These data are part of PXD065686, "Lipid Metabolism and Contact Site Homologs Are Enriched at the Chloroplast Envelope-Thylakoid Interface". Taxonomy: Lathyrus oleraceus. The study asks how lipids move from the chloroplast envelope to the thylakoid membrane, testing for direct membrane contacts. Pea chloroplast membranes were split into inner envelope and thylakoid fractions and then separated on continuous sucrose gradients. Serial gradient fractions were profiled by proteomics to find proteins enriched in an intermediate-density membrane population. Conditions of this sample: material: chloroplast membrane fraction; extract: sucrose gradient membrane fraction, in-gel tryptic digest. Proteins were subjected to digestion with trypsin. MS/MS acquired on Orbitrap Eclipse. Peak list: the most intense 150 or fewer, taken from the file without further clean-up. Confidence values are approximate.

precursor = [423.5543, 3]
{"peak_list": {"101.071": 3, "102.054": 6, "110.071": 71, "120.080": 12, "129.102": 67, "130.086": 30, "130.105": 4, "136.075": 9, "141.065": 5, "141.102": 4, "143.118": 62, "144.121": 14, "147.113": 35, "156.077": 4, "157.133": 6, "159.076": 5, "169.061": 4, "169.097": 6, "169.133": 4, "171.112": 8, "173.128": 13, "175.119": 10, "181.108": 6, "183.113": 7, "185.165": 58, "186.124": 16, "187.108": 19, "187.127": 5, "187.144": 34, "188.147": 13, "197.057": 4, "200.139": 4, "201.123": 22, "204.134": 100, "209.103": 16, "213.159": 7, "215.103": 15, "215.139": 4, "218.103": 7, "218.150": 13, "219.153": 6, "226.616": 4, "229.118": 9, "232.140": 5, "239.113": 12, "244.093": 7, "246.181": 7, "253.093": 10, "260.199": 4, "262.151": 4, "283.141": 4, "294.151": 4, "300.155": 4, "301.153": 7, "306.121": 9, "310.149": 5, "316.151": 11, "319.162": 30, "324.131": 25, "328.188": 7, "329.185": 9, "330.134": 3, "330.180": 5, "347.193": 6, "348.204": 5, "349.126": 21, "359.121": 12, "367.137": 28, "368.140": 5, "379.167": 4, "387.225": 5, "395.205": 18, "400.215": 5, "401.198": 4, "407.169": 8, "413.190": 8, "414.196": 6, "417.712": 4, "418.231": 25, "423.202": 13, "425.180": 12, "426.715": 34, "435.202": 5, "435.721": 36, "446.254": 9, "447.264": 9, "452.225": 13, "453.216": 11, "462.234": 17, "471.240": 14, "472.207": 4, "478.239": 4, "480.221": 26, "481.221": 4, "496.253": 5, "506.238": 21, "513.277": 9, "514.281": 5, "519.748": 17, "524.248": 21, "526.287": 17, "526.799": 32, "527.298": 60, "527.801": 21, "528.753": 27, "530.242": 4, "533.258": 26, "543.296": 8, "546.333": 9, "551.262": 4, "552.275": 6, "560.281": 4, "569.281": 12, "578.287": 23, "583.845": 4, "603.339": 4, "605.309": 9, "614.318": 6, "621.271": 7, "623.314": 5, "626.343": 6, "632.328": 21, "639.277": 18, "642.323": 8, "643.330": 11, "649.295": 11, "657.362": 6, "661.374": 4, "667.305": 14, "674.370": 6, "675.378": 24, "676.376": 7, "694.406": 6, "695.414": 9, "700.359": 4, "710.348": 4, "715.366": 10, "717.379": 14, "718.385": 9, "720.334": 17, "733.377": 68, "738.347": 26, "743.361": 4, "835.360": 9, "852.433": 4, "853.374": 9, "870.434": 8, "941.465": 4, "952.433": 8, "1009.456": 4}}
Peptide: IVDAHTVDVDGK
P(correct): 99%
Other contenders: none in contention
Mods: none | Chemical formula: C54H89N15O20 | Calculated monoisotopic mass: 1267.6408 Da | Residues whose order the peaks leave open: none
Annotated peaks: imm H at 110.071, y1-H2O+ at 129.102, y1-NH3+ at 130.086, y1-H2O+ isotope at 130.105, y1+ at 147.113, int. TV-CO at 173.128, int. AH-CO at 181.108, int. TV-H2O at 183.113, a2+ at 185.165, y2-H2O+ at 186.124, y2-NH3+ at 187.108, y2-H2O+ isotope at 187.127, int. TV at 201.123, y2+ at 204.134, int. AH at 209.103, b2+ at 213.159, int. VD at 215.103, int. HT at 239.113, y3-H2O+ at 301.153, int. AHT at 310.149, int. TVD at 316.151, y3+ at 319.162, int. DAH at 324.131, b3+ at 328.188, y4+ at 418.231, int. VDAH at 423.202, int. DAHT at 425.180, y8-H2O++ at 426.715, y8++ at 435.721, y9-H2O++ at 462.234, y9++ at 471.240, y10-H2O++ at 519.748, y10++ at 528.753, y5+ at 533.258, y11-H2O++ at 569.281, y11++ at 578.287, y6-H2O+ at 614.318, y6+ at 632.328, y7-H2O+ at 715.366, y7+ at 733.377, y8+ at 870.434, y9+ at 941.465